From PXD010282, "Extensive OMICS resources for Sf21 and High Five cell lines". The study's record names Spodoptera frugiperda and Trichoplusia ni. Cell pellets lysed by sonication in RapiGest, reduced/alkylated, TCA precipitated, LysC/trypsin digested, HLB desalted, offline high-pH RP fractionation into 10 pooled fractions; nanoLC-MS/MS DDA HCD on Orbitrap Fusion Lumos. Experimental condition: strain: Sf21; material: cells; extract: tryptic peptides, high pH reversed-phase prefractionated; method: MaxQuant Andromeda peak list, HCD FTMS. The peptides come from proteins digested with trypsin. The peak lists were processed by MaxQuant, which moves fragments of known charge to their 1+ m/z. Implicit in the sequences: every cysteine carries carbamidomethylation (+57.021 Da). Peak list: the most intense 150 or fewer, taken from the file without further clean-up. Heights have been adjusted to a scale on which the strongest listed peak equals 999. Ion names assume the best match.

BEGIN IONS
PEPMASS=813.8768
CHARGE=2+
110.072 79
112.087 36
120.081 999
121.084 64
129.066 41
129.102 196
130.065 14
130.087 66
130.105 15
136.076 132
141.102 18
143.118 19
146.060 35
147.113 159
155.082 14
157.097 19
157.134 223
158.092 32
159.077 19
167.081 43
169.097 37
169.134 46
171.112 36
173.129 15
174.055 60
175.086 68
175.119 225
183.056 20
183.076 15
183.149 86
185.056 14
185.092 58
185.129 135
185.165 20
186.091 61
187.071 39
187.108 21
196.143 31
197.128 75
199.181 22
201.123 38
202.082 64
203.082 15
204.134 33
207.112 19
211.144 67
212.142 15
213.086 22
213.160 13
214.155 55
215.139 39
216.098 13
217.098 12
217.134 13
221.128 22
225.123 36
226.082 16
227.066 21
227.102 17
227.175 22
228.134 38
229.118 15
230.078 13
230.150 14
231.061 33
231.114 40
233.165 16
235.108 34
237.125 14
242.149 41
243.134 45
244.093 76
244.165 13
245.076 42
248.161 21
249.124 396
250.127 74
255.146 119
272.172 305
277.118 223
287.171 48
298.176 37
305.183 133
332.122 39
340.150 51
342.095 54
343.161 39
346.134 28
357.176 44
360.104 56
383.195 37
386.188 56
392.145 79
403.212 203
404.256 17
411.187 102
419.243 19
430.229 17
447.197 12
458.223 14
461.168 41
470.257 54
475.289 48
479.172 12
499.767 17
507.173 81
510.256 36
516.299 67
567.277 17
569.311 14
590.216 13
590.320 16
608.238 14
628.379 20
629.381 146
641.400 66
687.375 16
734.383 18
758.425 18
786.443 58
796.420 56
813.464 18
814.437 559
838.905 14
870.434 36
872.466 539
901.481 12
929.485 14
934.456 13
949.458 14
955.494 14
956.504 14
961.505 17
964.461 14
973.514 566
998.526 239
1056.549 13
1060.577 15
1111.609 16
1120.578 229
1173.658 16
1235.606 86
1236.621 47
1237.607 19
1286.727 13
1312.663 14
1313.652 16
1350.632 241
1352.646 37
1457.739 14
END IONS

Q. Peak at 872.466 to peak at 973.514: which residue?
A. Between the peaks lies a gap of 101.048, matching threonine (T), for which the residue mass is 101.048.

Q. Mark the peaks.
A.
* 112.087 = imm(R-NH3)
* 120.081 = imm(F)
* 121.084 = imm(F) M+1
* 158.092 = y1-NH3
* 159.077 = int TG
* 175.119 = y1
* 187.071 = int GE
* 199.181 = int LI-CO
* 215.139 = int EL-CO
* 216.098 = int TGG
* 225.123 = int EL-H2O
* 226.082 = int GGE-H2O
* 227.066 = int ED-H2O
* 227.175 = int LI
* 231.061 = int DD
* 243.134 = int EL
* 244.093 = int GGE
* 245.076 = int ED
* 249.124 = a2
* 250.127 = a2 M+1
* 255.146 = y2-NH3
* 272.172 = y2
* 277.118 = b2
* 342.095 = int EDD-H2O
* 357.176 = int GGEL
* 360.104 = int EDD
* 386.188 = y3-NH3
* 392.145 = b3
* 403.212 = y3
* 507.173 = b4
* 516.299 = y4
* 629.381 = y5
* 758.425 = y6
* 872.466 = y8
* 955.494 = y9-H2O
* 956.504 = y9-H2O M+1
* 973.514 = y9
* 1120.578 = y10
* 1235.606 = y11
* 1350.632 = y12

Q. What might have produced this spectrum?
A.
- FEDDFTGGELIMPR: confident

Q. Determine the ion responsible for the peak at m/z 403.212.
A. The peak at m/z 403.212 comes from y3, that is, the last 3 residues (MPR), charge 1+.

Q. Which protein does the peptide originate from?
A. U3 small nucleolar RNA-associated protein 25 homolog (LOC118275546, A0A9R0DE05, Spodoptera frugiperda), residues 383 to 396 (other genes whose proteins hold it: 1).

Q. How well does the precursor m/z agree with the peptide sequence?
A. Since the calculated m/z is 813.8771, the error works out to -0.3 ppm.